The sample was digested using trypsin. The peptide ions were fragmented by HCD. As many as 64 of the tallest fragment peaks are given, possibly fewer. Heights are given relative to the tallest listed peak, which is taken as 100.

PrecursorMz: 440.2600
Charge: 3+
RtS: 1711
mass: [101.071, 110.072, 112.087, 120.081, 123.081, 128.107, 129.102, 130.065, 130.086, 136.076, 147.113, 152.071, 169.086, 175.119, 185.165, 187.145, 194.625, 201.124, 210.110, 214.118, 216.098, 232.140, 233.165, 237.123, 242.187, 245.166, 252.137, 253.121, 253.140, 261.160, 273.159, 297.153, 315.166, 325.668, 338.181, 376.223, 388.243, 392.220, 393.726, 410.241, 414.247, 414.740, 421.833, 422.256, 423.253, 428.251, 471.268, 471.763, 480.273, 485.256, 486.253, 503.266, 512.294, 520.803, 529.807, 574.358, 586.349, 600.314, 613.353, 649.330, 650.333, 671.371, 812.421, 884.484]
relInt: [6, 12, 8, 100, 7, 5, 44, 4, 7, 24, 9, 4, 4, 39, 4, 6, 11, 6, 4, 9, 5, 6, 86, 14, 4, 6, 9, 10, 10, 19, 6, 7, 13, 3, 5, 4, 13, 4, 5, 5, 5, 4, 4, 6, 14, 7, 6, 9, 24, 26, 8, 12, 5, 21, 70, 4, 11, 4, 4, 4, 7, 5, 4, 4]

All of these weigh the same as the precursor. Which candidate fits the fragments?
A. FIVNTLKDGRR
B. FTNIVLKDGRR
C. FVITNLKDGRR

The answer is A, FIVNTLKDGRR. b and y ions matched: 10 for A, 7 for B and 7 for C.

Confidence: 99%
Peak identities: 120.081 (imm F), 233.165 (a2), 529.807 (y9++), 175.119 (y1), 485.256 (y4-H2O), 480.273 (y8++), 520.803 (y9-H2O++), 261.160 (b2), 423.253 (y7++), 315.166 (int(VNT)), 388.243 (y3), 503.266 (y4), 586.349 (y10++), 194.625 (y3++), 471.763 (y8-NH3++), 252.137 (y4++), 214.118 (int(VN)), 112.087 (imm R-NH3), 428.251 (int(IVNT)), 297.153 (int(VNT-H2O)), 471.268 (y8-H2O++), 414.247 (y7-H2O++), 216.098 (int(NT)), 671.371 (b6-NH3), 414.740 (y7-NH3++), 613.353 (y5-H2O), 242.187 (int(LK))